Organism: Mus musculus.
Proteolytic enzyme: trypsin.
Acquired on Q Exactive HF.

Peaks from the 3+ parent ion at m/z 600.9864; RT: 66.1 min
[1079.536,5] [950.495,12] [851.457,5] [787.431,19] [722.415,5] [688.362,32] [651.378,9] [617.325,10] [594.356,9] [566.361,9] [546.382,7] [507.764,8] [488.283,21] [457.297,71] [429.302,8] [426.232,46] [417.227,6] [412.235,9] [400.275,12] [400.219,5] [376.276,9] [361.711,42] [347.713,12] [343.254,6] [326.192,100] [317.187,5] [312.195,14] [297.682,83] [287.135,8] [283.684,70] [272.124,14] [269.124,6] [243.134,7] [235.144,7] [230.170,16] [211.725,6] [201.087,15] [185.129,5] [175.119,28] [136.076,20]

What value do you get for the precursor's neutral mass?
1799.937 Da, from (m/z − 1.00728) × 3.

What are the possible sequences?
* (+229.16)-IGGHGAEYVAEALER - confident

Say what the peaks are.
136.076,imm Y
175.119,y1
185.129,int AL
201.087,int AE
230.170,tag ion
243.134,int LE
272.124,int AEA
287.135,y2-NH3
297.682,b4 2+
317.187,b5-H2O 2+
326.192,b5 2+
343.254,b1
361.711,b6 2+
400.219,y3-NH3
400.275,b2
417.227,b7-H2O 2+
426.232,b7 2+
429.302,a3
457.297,b3
488.283,y4
507.764,b8 2+
566.361,a4
594.356,b4
617.325,y5
651.378,b5
688.362,y6
722.415,b6
787.431,y7
851.457,b7
950.495,y8
1079.536,y9

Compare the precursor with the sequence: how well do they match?
The deviation from the calculated m/z of 600.9862 is +0.3 ppm.